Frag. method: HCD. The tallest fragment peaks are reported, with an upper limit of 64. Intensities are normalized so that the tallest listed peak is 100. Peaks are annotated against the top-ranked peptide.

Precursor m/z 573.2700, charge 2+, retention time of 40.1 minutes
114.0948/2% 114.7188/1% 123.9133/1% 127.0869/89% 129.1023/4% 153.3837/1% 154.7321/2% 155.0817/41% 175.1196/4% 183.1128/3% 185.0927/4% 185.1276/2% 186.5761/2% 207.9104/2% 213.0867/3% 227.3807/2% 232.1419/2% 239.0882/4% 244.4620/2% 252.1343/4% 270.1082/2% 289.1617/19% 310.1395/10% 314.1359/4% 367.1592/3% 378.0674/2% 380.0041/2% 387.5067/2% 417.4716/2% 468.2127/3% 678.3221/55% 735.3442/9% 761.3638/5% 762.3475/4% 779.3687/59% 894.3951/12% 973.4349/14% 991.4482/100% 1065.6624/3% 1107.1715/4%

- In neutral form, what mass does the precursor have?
  The expression (m/z − 1.00728) × 2 evaluates to 1144.525 Da.

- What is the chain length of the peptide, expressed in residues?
  The peptide has 11 residues.

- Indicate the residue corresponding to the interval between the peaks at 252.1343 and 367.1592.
  Gap: 115.0249 | Match: aspartate (D) | Residue mass: 115.0269

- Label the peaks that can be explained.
  175.1196 [y1+]; 232.1419 [y2+]; 289.1617 [y3+]; 678.3221 [y6+]; 779.3687 [y7+]; 894.3951 [y8+]; 991.4482 [y9+]; 155.0817 [b2+]; 252.1343 [b3+]; 367.1592 [b4+]; 468.2127 [b5+]; 761.3638 [y7-H2O+]; 762.3475 [y7-NH3+]; 973.4349 [y9-H2O+]; 127.0869 [a2+]; 185.0927 [int(PD-CO)]; 213.0867 [int(PD)]; 310.1395 [int(PPD)]; 314.1359 [int(PDT)]

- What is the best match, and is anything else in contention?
  GPPDTPYEGGR
Certainty: highly likely, 90%

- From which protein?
  Ubiquitin-conjugating enzyme E2 K (UBE2K, P61086), residues 45 to 55.

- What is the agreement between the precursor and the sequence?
  The calculated value is m/z 573.2647, and the resulting error is +9.2 ppm.

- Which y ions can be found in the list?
  y1, y2, y3, y6, y7, y8 and y9.